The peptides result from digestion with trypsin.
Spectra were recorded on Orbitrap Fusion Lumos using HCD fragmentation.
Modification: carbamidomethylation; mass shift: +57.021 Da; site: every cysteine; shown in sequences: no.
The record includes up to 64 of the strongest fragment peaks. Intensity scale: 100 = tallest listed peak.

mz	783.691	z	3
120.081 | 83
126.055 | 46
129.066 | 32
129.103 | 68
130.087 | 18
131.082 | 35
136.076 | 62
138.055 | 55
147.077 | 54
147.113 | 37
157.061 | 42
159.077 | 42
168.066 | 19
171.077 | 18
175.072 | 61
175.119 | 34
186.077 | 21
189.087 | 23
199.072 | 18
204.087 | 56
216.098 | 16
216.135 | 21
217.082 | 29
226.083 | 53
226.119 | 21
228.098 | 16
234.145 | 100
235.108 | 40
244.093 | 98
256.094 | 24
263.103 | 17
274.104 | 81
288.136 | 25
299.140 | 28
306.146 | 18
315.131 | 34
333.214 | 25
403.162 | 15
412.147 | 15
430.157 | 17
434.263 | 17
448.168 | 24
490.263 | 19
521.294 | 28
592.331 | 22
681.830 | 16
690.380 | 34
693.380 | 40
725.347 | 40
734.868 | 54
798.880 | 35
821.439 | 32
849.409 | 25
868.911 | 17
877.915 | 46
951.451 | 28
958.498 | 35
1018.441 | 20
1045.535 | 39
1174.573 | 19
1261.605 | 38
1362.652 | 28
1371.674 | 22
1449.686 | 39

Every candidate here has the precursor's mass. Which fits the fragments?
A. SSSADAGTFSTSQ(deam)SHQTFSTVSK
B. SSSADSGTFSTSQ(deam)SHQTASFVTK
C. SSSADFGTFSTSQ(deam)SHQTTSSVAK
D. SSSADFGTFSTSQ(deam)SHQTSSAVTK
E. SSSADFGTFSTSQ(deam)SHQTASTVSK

E (SSSADFGTFSTSQ(deam)SHQTASTVSK). Matched b and y ions per candidate: 8 for A, 4 for B, 18 for C, 18 for D and 22 for E.

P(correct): 99%
Annotation:
- 120.081: immonium F
- 129.103: y1-H2O
- 130.087: y1-NH3
- 131.082: internal-SA-CO
- 147.077: a2
- 147.113: y1
- 157.061: b2-H2O
- 159.077: internal-SA
- 171.077: internal-ST-H2O
- 175.072: b2
- 189.087: internal-ST
- 199.072: internal-SQ(deam)-H2O
- 216.135: y2-H2O
- 217.082: internal-SQ(deam)
- 234.145: y2
- 235.108: internal-FS
- 244.093: b3-H2O
- 256.094: internal-SAD-H2O
- 263.103: internal-DF
- 274.104: internal-SAD
- 288.136: internal-FGT-H2O
- 306.146: internal-FGT
- 315.131: b4-H2O
- 333.214: y3
- 430.157: b5-H2O
- 434.263: y4
- 448.168: b5
- 521.294: y5
- 592.331: y6
- 681.830: y13++
- 693.380: y7
- 725.347: y14++
- 798.880: y15++
- 821.439: y8
- 849.409: y16++
- 868.911: y17-H2O++
- 877.915: y17++
- 951.451: y18++
- 958.498: y9
- 1045.535: y10
- 1174.573: y11
- 1261.605: y12
- 1362.652: y13
- 1449.686: y14